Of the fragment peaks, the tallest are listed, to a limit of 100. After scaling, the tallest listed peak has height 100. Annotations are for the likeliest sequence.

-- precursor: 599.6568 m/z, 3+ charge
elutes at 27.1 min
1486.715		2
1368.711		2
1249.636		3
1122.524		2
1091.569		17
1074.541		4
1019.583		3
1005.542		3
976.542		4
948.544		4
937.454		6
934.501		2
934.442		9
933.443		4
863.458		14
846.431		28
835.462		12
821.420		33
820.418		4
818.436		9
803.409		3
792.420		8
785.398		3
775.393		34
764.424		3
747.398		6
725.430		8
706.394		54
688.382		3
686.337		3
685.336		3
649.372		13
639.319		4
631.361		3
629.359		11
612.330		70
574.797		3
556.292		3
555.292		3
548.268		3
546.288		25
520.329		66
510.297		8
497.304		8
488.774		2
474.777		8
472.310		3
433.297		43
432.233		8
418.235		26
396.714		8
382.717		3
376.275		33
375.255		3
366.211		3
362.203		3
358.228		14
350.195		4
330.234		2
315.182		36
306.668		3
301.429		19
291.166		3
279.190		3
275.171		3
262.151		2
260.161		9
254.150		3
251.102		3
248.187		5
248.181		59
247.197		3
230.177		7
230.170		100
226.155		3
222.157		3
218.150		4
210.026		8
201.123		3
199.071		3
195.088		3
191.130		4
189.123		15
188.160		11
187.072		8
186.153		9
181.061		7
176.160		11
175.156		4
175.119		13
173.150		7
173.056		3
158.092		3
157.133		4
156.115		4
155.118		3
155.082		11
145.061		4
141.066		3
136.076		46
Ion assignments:
  376.275 y1 +K[TMT6plex]
  433.297 y2 +G
  520.329 y3 +S
  649.372 y4 +E
  706.394 y5 +G
  821.420 y6 +D
  934.501 y7 +L
  1005.542 y8 +A
  358.228 b1 +[TMT6plex]-Q
  629.359 b3 +RD
  315.182 b3 2+
  792.420 b4 +Y
  396.714 b4 2+
  863.458 b5 +A
  432.233 b5 2+
  976.542 b6 +L
  488.774 b6 2+
  1091.569 b7 +D
  546.288 b7 2+
  574.797 b8 2+ +G
  639.319 b9 2+ +E
  631.361 y4-H2O
  688.382 y5-H2O
  803.409 y6-H2O
  497.304 b2-NH3
  612.330 b3-NH3
  306.668 b3-NH3 2+
  775.393 b4-NH3
  846.431 b5-NH3
  1074.541 b7-NH3
  330.234 a1
  764.424 a4
  835.462 a5
  948.544 a6
  145.061 internal SG
  173.056 internal DG
  187.072 internal GE
  136.076 immonium Y
  230.170 tag ion
Suggested sequence: [TMT6plex]-QRDYALDGESGK[TMT6plex]
Estimated confidence: very high
Not ruled out: none in contention
Modifications: a TMT 6/10/11-plex tag on the N-terminus and a TMT 6/10/11-plex tag on K12
Intensity explained: 65%
Protein: Signal recognition particle subunit SRP68 (Srp68, Q8BMA6)

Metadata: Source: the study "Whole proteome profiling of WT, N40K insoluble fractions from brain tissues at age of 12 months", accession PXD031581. Organism: Mus musculus. Recorded for this sample: run type: fraction series; material: hippocampus; time: 12 months of age; extract: RIPA-insoluble fraction (8 M urea, 2% SDS); tmt mix: wild type and N40K transgenic; fraction: 29. Protease: trypsin. Fragment spectra were generated by HCD and measured on Q Exactive HF.